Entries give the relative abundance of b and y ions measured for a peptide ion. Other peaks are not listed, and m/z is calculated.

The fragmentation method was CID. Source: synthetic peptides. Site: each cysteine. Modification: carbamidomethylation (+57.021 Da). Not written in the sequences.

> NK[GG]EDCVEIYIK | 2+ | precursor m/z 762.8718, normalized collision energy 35
260.1969 10 y2
357.1881 29 b2
423.2602 48 y3
462.7466 1 y7²⁺
486.2307 21 b3
495.2033 1 b7²⁺
520.2601 3 y8²⁺
536.3442 28 y4
551.7453 5 b8²⁺
601.2576 12 b4
633.2770 12 b9²⁺
665.3868 34 y5
689.8190 10 b10²⁺
705.8503 71 y10²⁺
860.3567 10 b6
924.4859 27 y7
989.3993 15 b7
1039.5128 58 y8
1102.4834 33 b8
1168.5554 100 y9
1265.5466 15 b9
1378.6307 15 b10

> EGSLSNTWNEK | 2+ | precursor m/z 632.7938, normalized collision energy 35
274.1034 5 b3
276.1554 9 y2
387.1874 5 b4
390.1983 34 y3
439.7038 5 y7²⁺
474.2195 4 b5
496.2458 7 y8²⁺
539.7618 9 y9²⁺
568.2725 5 y10²⁺
576.2776 61 y4
588.2624 5 b6
677.3253 48 y5
689.3101 2 b7
791.3682 66 y6
875.3893 4 b8
878.4003 100 y7
989.4323 2 b9
991.4843 12 y8
1078.5164 4 y9
1118.4749 4 b10

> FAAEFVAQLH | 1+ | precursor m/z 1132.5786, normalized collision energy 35
397.2194 3 y3
419.1925 5 b4
468.2565 17 y4
566.2609 6 b5
567.3250 8 y5
665.3293 18 b6
714.3933 17 y6
736.3665 19 b7
843.4359 9 y7
864.4250 43 b8
914.4730 13 y8
977.5091 100 b9
985.5101 1 y9

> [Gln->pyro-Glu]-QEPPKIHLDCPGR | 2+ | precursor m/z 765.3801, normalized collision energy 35
329.1932 4 y3
338.1347 2 b3
407.2163 2 b7²⁺
489.2238 48 y4
521.2719 1 b9²⁺
548.2900 3 y9²⁺
563.2824 2 b5
596.8164 6 y10²⁺
604.2508 9 y5
645.3428 100 y11²⁺
676.3665 19 b6
678.3243 2 b12²⁺
709.8641 1 y12²⁺
717.3348 14 y6
813.4254 8 b7
854.3937 56 y7
926.5094 4 b8
967.4778 25 y8
1041.5364 32 b9
1095.5728 3 y9
1192.6255 3 y10
1201.5670 4 b10
1355.6412 1 b12

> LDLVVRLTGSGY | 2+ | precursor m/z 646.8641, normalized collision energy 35
229.1183 3 b2
239.1026 12 y2
326.1347 7 y3
342.2024 13 b3
383.1561 26 y4
441.2708 14 b4
484.2038 17 y5
527.8164 7 b10²⁺
532.8086 11 y10²⁺
540.3392 10 b5
556.3271 19 b11²⁺
597.2878 10 y6
696.4403 16 b6
753.3890 31 y7
809.5244 29 b7
852.4574 51 y8
910.5720 100 b8
951.5258 16 y9
967.5935 18 b9
1054.6255 17 b10
1064.6099 10 y10
1111.6470 8 b11
1179.6368 1 y11

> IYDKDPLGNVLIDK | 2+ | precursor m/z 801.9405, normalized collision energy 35
262.1397 4 y2
277.1547 2 b2
375.2238 4 y3
392.1816 4 b3
488.3079 6 y4
520.2766 7 b4
558.2902 1 b10²⁺
587.3763 3 y5
606.3533 13 y11²⁺
614.8323 1 b11²⁺
635.3035 39 b5
663.8668 17 y12²⁺
701.4192 3 y6
732.3563 1 b6
745.3985 13 y13²⁺
758.4407 12 y7
845.4404 5 b7
871.5247 3 y8
902.4618 2 b8
968.5775 100 y9
1016.5048 2 b9
1083.6045 38 y10
1115.5731 6 b10
1211.6995 6 y11
1228.6572 6 b11
1326.7263 6 y12
1341.7413 8 b12
1456.7682 6 b13

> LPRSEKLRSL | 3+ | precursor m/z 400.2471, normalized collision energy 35
244.6632 2 y4²⁺
292.1635 2 b5²⁺
308.7107 5 y5²⁺
356.2110 9 b6²⁺
375.2350 6 y3
412.7531 2 b7²⁺
488.3191 21 y4
490.8036 1 b8²⁺
494.7986 4 y8²⁺
534.3196 4 b9²⁺
543.3250 100 y9²⁺
583.3198 7 b5
616.4141 3 y5
711.4148 2 b6

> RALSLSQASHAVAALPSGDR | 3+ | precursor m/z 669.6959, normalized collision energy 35
266.1297 2 y5²⁺
341.2296 1 b3
414.2403 3 b8²⁺
428.2616 2 b4
434.1994 3 y4
443.2431 2 y9²⁺
457.7563 3 b9²⁺
526.2858 53 b10²⁺
531.2521 62 y5
541.3456 6 b5
547.2911 24 y11²⁺
561.8044 73 b11²⁺
590.8071 11 y12²⁺
611.3386 100 b12²⁺
626.3256 5 y13²⁺
628.3777 5 b6
644.3362 20 y6
646.8571 70 b13²⁺
682.3757 36 b14²⁺
690.3549 2 y14²⁺
715.3734 36 y7
733.8710 2 y15²⁺
738.9177 31 b15²⁺
756.4363 5 b7
786.4105 62 y8
787.4441 24 b16²⁺
827.4734 13 b8
830.9601 3 b17²⁺
833.9290 4 y17²⁺
859.4708 4 b18²⁺
885.4789 58 y9
890.4710 2 y18²⁺
914.5054 22 b9
916.9843 15 b19²⁺
925.9896 4 y19²⁺
956.5160 31 y10
1051.5643 2 b10
1093.5748 4 y11